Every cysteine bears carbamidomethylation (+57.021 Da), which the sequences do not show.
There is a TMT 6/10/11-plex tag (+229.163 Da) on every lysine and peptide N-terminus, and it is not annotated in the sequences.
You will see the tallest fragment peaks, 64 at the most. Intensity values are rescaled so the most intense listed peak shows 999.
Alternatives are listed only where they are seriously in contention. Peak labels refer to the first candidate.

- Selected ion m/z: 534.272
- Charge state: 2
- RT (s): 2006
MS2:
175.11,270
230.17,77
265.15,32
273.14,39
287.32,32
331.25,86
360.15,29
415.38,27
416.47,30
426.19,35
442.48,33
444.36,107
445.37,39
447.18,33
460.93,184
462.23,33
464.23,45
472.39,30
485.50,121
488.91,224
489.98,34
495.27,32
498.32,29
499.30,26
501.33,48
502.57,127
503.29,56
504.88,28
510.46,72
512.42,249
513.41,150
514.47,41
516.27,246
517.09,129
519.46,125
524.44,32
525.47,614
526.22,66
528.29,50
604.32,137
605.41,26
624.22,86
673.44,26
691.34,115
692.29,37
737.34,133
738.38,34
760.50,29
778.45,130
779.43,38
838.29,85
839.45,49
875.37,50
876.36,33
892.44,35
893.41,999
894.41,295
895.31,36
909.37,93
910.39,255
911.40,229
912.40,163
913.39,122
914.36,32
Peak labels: 175.11 y1; 464.23 y4; 624.22 y5; 737.34 y6; 331.25 b1; 444.36 b2; 604.32 b3; 691.34 b4; 778.45 b5; 893.41 b6; 273.14 y2-NH3; 447.18 y4-NH3; 426.19 b2-H2O; 673.44 b4-H2O; 875.37 b6-H2O; 525.47 precursor-H2O^2+; 445.37 b2 isotope; 605.41 b3 isotope; 692.29 b4 isotope; 738.38 y6 isotope; 779.43 b5 isotope; 876.36 b6-H2O isotope; 894.41 b6 isotope
Ranking: {"TLCSSDR": "99%"}
Elemental formula: C39[13C]4H75N12[15N]O16S
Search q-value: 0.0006
Protein match: P2X purinoceptor 7 (P2RX7, Q99572)
Position in protein: 127-133
Species: Homo sapiens
Neutral mass: 1066.529 Da

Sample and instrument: Taxonomy: Homo sapiens. The sample: strain: OCI-AML3; material: cells. The protease here was trypsin. Tandem mass spectra were obtained by CID. Low-resolution MS/MS; allow 0.5 m/z on fragment masses.